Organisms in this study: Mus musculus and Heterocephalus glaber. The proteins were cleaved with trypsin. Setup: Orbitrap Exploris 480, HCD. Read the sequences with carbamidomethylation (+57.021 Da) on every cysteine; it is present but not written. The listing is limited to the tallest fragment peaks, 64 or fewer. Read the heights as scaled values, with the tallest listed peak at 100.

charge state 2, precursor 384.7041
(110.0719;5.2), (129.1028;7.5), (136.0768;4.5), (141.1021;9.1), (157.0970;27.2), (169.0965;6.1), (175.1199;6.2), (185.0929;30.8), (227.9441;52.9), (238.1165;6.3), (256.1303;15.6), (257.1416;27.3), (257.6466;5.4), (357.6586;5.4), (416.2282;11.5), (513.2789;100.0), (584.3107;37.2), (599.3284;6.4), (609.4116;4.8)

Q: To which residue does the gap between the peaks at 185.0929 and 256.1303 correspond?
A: The gap amounts to 71.0374; the matching residue is alanine (A) at residue mass 71.0371.

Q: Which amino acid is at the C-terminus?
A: Arginine (R).

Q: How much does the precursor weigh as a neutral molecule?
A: Mass (neutral) 767.394 Da, computed as (m/z − 1.00728) × 2.

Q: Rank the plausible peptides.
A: SPAPGSPR (prob. 0.98)

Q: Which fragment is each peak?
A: 141.10: internal PA-CO, 157.10: a2+, 169.10: internal PA, 175.12: y1+, 185.09: b2+, 238.12: b3-H2O+, 256.13: b3+, 257.14: y5++, 416.23: y4+, 513.28: y5+, 584.31: y6+

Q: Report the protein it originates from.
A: non-specific serine/threonine protein kinase (Mast3, A0AAX6SCG5, Heterocephalus glaber), residues 1372 to 1379 (other genes whose proteins hold it: 1).